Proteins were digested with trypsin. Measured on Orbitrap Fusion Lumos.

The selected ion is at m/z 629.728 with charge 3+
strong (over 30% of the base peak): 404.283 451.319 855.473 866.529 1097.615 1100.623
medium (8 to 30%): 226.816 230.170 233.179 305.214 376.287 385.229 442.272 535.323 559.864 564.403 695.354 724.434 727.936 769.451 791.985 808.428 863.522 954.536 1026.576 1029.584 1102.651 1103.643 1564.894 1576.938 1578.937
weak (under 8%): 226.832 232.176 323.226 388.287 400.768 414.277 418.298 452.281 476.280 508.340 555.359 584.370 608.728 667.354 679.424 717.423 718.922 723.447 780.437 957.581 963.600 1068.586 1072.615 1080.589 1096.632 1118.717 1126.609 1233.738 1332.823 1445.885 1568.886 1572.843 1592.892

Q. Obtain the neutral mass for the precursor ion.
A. Applying (m/z − 1.00728) × 3 yields 1886.162 Da.

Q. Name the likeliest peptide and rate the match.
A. [TMTpro]-HLVDLSTPLRK[TMTpro], probability 98%

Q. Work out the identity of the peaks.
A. 305.214 -> cleaved tag | 385.229 -> b4^2 | 400.768 -> y4-NH3^2 | 414.277 -> a1 | 442.272 -> b1 | 451.319 -> y1 | 476.280 -> b6-H2O^2 | 555.359 -> b2 | 559.864 -> y7^2 | 718.922 -> b10^2 | 723.447 -> y10^2 | 769.451 -> b4 | 1118.717 -> y7 | 1233.738 -> y8 | 1332.823 -> y9 | 1445.885 -> y10